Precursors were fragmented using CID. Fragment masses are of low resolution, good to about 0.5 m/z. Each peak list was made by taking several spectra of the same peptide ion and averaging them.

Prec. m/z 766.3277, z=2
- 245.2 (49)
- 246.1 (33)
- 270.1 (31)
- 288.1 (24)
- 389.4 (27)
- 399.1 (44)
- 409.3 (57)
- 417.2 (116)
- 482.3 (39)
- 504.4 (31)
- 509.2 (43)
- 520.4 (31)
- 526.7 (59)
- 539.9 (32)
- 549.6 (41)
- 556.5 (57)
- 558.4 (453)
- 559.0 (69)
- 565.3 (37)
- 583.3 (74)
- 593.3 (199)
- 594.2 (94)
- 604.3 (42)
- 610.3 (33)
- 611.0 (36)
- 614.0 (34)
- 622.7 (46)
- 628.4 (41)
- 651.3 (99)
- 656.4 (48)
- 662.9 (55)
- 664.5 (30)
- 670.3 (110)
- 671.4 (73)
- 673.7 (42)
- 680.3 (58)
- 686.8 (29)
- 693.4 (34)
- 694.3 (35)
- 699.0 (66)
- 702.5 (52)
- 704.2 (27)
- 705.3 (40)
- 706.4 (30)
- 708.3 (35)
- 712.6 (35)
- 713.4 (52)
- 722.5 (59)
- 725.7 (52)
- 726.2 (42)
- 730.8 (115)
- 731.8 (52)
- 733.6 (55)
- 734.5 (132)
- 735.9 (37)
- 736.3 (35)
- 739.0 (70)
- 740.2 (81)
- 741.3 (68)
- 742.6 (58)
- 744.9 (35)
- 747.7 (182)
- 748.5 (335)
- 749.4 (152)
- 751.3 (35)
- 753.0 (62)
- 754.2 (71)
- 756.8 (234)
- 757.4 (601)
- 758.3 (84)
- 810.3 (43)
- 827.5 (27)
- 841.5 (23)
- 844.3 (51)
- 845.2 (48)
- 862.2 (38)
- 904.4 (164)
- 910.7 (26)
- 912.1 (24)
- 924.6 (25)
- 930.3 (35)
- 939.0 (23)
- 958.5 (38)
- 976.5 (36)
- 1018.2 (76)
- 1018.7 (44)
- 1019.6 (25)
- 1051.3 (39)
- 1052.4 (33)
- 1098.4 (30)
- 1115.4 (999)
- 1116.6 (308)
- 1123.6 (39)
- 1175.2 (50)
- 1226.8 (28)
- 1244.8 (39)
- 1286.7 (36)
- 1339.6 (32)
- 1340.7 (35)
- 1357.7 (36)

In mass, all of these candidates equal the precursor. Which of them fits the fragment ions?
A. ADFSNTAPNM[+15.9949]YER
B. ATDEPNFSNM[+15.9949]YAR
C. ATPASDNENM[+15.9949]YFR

B, that is, ATDEPNFSNM[+15.9949]YAR. Series b and y, matched ions: 5 for A, 21 for B and 4 for C.

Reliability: firm
What each peak is: 270.1 [b3-18], 288.1 [b3], 399.1 [b4-18], 409.3 [y3], 417.2 [b4], 558.4 [y9(2+)], 610.3 [b6-18], 628.4 [b6], 670.3 [y5], 730.8 [y12(2+)], 740.2 [y6-17], 844.3 [b8-18], 904.4 [y7], 976.5 [b9], 1115.4 [y9], 1116.6 [y9 13C], 1339.6 [b12-18]